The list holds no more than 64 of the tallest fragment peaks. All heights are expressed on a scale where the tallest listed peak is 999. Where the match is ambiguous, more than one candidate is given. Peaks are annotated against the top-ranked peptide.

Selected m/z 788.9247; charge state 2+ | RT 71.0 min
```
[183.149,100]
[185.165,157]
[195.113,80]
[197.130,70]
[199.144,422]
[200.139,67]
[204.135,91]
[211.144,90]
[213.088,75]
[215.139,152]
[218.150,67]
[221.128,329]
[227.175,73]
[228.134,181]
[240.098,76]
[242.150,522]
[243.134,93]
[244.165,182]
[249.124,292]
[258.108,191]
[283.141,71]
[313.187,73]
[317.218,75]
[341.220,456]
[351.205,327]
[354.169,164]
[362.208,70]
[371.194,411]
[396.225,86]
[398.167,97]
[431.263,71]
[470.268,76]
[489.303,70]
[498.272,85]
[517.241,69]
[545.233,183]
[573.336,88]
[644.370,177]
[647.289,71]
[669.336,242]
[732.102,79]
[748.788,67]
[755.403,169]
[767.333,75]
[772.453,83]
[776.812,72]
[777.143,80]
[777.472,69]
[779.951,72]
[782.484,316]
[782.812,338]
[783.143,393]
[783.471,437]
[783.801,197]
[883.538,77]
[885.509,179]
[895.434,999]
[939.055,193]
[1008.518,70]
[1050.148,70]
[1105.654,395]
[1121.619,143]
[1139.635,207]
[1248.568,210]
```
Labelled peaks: 204.135 y(2) +GK, 351.205 y(3) +F, 498.272 y(4) +F, 669.336 y(6) +GN, 895.434 y(8) +PE, 1008.518 y(9) +I, 199.144 b(2) +VV, 341.220 VLQ internal, 371.194 LQE internal, 398.167 PEGN internal, 545.233 PEGNF internal
Best hit: VVLQEIPEGNFFGK 99%
Molecular formula: C74H113N17O21 | Calculated monoisotopic mass: 1575.8297 Da | Error: +3.3 ppm | Bond coverage: 7 of 13 | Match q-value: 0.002 | Cleavage: one end was not made by the enzyme | Order not shown by the fragments: L3-E5, P7-E8, G9-N10, G13-K14

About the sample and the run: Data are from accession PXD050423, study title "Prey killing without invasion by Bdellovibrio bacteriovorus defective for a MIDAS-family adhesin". Sample conditions: organism: Escherichia coli prey with Bdellovibrio bacteriovorus predator; strain: B. bacteriovorus HD100 Δbd0875 on E. coli S17-1; material: empty bdelloplasts enriched by Percoll gradient; genotype: predator deletion of bd0875 (MIDAS adhesin). Protein cleavage by trypsin. Peptides were fragmented with HCD and the spectra were recorded on Q Exactive.